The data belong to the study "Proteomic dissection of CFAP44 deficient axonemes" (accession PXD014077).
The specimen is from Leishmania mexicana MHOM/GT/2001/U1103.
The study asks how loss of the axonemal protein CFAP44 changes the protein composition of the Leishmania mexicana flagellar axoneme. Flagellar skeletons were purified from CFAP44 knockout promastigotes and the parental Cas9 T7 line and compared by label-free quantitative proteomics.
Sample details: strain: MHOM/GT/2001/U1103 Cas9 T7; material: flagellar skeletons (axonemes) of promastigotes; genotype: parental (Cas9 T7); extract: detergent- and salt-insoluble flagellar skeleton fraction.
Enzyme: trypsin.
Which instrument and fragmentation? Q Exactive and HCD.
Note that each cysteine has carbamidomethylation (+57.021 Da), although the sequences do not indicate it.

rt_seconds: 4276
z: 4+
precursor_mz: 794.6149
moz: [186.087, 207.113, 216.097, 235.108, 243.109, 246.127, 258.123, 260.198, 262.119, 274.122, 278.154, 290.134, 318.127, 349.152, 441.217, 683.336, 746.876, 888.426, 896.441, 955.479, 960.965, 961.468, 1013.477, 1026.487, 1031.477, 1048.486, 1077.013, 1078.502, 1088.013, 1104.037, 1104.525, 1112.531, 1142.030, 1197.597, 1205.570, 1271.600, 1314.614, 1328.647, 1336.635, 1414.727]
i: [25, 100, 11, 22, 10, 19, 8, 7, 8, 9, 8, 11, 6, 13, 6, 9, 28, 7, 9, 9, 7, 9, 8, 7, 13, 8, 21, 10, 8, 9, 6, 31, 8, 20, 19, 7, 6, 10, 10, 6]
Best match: SFNAGASMWATMEALDRPGMPRDELYMK (99%)
Modified residues: none | Monoisotopic mass: 3174.4395 Da | Explained intensity: 72% | Bond coverage: 14 of 27 | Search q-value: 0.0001 | Protein match: Uncharacterized protein (LMXM_31_0350, E9B2F6) | Protein positions: 23-50 | Precursor neutral mass: 3174.430 Da
Annotated peaks:
| m/z | ion |
|---|---|
| 186.087 | int NA |
| 207.113 | a(2) |
| 216.097 | int GAS |
| 235.108 | b(2) |
| 243.109 | int NAG |
| 258.123 | int WA |
| 262.119 | int FN |
| 278.154 | y(2) |
| 290.134 | int MW-CO |
| 318.127 | int MW |
| 349.152 | b(3) |
| 441.217 | y(3) |
| 683.336 | y(5) |
| 746.876 | y(12)++ |
| 896.441 | y(15)++ |
| 960.965 | y(16)++ |
| 961.468 | y(16)++ 13C |
| 1026.487 | y(17)++ |
| 1077.013 | y(18)++ |
| 1104.037 | y(19)-NH3++ |
| 1112.531 | y(19)++ |
| 1205.570 | y(20)++ |
| 1314.614 | y(22)++ |
| 1336.635 | y(11) |